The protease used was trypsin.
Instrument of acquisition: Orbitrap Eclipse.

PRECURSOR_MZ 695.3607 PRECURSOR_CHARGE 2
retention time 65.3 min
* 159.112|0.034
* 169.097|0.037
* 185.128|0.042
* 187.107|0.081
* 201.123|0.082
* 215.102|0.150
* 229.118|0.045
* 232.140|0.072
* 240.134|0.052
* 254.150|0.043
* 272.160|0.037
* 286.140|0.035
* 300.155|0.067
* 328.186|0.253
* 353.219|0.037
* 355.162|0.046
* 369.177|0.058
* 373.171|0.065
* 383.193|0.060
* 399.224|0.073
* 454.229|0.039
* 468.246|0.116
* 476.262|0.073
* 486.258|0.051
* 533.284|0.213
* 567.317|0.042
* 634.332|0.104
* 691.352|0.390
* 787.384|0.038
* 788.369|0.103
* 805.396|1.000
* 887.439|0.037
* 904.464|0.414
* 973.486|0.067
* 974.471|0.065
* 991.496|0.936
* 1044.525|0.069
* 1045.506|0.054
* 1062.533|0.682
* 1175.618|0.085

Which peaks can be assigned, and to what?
{"805.40": "y_8+", "991.50": "y_10+", "1062.53": "y_11+", "904.46": "y_9+", "691.35": "y_7+", "328.19": "b_3+", "533.28": "y_5+", "215.10": "b_2+", "468.25": "b_5-H2O+", "634.33": "y_6+", "788.37": "y_8-NH3+", "1175.62": "y_12+", "201.12": "internal DI-CO", "187.11": "a_2+", "399.22": "b_4+", "476.26": "y_4+", "232.14": "y_2+", "1044.53": "y_11-H2O+", "300.16": "internal DIA", "973.49": "y_10-H2O+", "974.47": "y_10-NH3+", "1045.51": "y_11-NH3+", "486.26": "b_5+", "229.12": "internal DI", "254.15": "internal IAS-H2O", "185.13": "internal IA", "567.32": "b_6-H2O+", "787.38": "y_8-H2O+", "272.16": "internal IAS", "887.44": "y_9-NH3+"}

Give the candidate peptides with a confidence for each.
VDIASVNGTGPFGR (99%)